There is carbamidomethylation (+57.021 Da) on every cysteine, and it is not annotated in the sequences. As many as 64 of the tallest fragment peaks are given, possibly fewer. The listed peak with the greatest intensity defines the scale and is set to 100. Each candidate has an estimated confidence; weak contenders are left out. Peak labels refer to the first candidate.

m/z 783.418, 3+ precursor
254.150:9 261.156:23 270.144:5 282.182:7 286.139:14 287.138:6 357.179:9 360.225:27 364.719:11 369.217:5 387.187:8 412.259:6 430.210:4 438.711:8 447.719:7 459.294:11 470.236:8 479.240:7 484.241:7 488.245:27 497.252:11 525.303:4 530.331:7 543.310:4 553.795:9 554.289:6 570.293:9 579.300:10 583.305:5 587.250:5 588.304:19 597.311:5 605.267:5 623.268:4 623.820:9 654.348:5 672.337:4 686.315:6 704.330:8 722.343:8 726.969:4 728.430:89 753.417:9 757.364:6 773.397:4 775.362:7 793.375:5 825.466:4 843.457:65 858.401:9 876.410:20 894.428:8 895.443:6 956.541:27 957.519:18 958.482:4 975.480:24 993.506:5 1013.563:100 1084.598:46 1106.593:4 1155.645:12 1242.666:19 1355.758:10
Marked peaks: {"261.156": "y3", "270.144": "int(PTA)", "286.139": "b3-18", "357.179": "int(AGLD)", "360.225": "y4", "364.719": "y8^2+", "369.217": "int(PTAV)", "387.187": "b4-18", "459.294": "y5", "525.303": "int(PTAVVG)", "530.331": "y6", "605.267": "b6-18", "623.268": "b6", "704.330": "b7-18", "722.343": "b7", "728.430": "y8", "775.362": "b8-18", "793.375": "b8", "843.457": "y9", "876.410": "b9-18", "894.428": "b9", "956.541": "y10", "975.480": "b10-18", "1013.563": "y11", "1084.598": "y12", "1155.645": "y13", "1242.666": "y14", "1355.758": "y15"}
Suggested sequence: TTTTSMVATVLSAAGLDPTAVVGGK
Probability correct: 99%
Mods: none
Molecular formula: C100H174N26O36S
Cleavages seen: 16 of 24
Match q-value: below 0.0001
Taxon: Myxococcus xanthus

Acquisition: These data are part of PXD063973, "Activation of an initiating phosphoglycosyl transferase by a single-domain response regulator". The sample comes from Myxococcus xanthus DK 1622. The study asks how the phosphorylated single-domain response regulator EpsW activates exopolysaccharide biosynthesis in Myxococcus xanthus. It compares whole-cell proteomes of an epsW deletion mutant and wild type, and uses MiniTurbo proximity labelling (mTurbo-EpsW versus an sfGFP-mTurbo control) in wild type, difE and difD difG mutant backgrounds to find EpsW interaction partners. Conditions of this sample: strain: DK1622 background; material: cells. Enzyme used for proteolysis: trypsin. Spectra were recorded on Orbitrap Exploris 480 using HCD fragmentation.